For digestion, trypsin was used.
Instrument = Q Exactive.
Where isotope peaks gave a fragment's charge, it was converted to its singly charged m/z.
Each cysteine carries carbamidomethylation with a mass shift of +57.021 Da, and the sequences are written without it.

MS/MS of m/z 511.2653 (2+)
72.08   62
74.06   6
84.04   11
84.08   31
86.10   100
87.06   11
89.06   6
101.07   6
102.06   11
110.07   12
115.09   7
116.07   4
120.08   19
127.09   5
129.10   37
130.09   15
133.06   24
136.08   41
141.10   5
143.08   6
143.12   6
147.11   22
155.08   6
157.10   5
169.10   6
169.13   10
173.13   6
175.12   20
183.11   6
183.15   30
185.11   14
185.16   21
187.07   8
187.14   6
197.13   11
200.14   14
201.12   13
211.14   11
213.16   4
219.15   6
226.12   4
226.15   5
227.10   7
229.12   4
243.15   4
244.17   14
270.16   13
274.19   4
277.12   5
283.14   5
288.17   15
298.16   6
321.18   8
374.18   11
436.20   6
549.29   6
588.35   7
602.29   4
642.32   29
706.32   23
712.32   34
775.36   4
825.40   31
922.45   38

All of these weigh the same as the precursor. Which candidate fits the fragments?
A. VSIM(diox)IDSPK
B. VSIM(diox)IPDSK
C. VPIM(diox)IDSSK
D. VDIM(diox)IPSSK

VPIM(diox)IDSSK, option C. The b and y ion matches total 3 for A, 2 for B, 8 for C and 3 for D.

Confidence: 90%
Interpreted peaks:
147.11	y1
321.18	y3
436.20	y4
549.29	y5
712.32	y6
825.40	y7
922.45	y8
197.13	b2
129.10	y1-H2O
130.09	y1-NH3
169.13	a2
374.18	int. PIM(diox)
602.29	int. PIM(diox)ID
72.08	Imm-V
84.08	Imm-K-NH3
86.10	Imm-L/I